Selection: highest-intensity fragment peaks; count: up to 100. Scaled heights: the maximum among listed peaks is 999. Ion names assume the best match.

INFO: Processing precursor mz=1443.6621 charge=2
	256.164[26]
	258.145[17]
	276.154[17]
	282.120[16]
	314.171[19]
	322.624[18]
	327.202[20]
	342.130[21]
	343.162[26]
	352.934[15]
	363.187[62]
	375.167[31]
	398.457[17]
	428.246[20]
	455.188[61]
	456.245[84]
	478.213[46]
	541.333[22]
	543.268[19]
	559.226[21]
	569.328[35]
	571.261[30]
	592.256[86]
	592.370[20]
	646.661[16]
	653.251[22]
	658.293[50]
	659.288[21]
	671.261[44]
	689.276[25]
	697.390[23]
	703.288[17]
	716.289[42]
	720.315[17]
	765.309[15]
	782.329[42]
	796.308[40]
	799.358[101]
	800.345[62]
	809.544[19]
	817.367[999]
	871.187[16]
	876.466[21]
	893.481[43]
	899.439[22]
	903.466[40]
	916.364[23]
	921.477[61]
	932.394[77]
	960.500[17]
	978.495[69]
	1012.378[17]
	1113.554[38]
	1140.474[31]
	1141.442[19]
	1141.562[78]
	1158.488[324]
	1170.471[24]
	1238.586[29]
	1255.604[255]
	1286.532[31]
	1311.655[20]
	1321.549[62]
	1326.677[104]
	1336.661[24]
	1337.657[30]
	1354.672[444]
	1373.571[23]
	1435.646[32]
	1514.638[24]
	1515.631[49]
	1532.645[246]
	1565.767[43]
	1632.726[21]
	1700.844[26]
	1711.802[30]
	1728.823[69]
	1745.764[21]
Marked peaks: 276.154 y(2), 363.187 y(3), 478.213 y(4), 592.256 y(5), 720.315 y(6), 817.367 y(7), 932.394 y(8), 1158.488 y(10), 1321.549 y(11), 1532.645 y(13), 1745.764 y(15), 256.164 b(3), 327.202 b(4), 456.245 b(5), 569.328 b(6), 697.390 b(7), 921.477 b(9), 978.495 b(10), 1141.562 b(11), 1255.604 b(12), 1354.672 b(13), 1565.767 b(15), 1728.823 b(16), 258.145 y(2)-18, 703.288 y(6)-17, 799.358 y(7)-18, 800.345 y(7)-17, 1140.474 y(10)-18, 1514.638 y(13)-18, 1515.631 y(13)-17, 903.466 b(9)-18, 1238.586 b(12)-17, 1336.661 b(13)-18, 1337.657 b(13)-17, 1711.802 b(16)-17, 541.333 a(6), 893.481 a(9), 1326.677 a(13), 1700.844 a(16), 282.120 int SHG, 314.171 int IAE, 342.130 int PED, 375.167 int PNY, 455.188 int DPQN, 671.261 int PQNDSE, 716.289 int PNYPED
Best candidate: AAIAELQSHGYNVPNYPEDPQNDSEK
Certainty: 99%
Lower-ranked matches: n/a
Chemical formula: C124H184N34O46 | Mass error: -0.3 ppm | Protein's organism: Flavobacterium johnsoniae

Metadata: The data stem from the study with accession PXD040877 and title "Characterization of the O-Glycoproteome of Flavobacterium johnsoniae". Source species: Flavobacterium johnsoniae UW101. Experimental condition: strain: UW101; extract: SDS-PAGE gel bands, trypsin digest. For digestion, trypsin was used. The instrument used was Orbitrap Fusion Lumos.